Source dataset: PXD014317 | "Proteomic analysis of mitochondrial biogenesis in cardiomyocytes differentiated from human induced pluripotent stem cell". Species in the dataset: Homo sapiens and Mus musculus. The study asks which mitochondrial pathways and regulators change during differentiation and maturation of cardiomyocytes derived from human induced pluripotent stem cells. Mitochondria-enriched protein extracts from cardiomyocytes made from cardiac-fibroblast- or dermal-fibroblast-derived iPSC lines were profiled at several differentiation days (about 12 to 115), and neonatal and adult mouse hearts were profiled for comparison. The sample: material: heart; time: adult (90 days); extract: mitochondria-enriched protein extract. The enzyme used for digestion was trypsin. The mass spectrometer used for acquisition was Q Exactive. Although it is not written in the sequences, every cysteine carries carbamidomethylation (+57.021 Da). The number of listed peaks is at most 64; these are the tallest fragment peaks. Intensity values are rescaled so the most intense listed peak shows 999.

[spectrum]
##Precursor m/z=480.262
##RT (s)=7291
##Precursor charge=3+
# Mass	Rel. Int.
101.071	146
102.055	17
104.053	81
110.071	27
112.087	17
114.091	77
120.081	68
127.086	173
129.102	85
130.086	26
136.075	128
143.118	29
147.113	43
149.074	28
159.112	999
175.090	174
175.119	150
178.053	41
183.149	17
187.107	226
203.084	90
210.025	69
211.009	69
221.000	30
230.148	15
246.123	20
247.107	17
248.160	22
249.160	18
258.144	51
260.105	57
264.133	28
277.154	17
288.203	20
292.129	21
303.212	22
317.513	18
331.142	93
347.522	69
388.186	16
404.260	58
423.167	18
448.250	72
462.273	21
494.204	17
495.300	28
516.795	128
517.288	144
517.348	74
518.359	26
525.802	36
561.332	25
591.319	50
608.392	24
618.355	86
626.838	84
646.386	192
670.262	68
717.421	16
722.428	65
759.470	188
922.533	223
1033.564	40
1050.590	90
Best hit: SVAMQYLELTKR - secure, 99%
Modifications: none
Calculated mass: 1437.7650 Da
Intensity explained: 73%
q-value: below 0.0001
Protein: von Willebrand factor A domain-containing protein 8 (Vwa8, Q8CC88)
Residues: 117-128
Protein's organism: Mus musculus
Precursor neutral mass: 1437.764 Da
Order taken from the database: S1-V2
Assignments: 101.07 is Q immonium, 102.06 is E immonium, 104.05 is M immonium, 112.09 is R-NH3 immonium, 136.08 is Y immonium, 159.11 is a2, 175.09 is internal AM-CO, 175.12 is y1, 187.11 is b2, 203.08 is internal AM, 230.15 is a3, 249.16 is internal YL-CO, 258.14 is b3, 260.11 is internal MQ, 264.13 is internal QY-CO, 277.15 is internal YL, 292.13 is internal QY, 303.21 is y2, 331.14 is internal AMQ, 404.26 is y3, 423.17 is internal MQY, 494.20 is internal AMQY, 516.80 is y8-H2O^2, 517.29 is y8-NH3^2, 517.35 is y4, 525.80 is y8^2, 591.32 is y9^2, 626.84 is y10^2, 646.39 is y5, 759.47 is y6, 922.53 is y7, 1033.56 is y8-NH3, 1050.59 is y8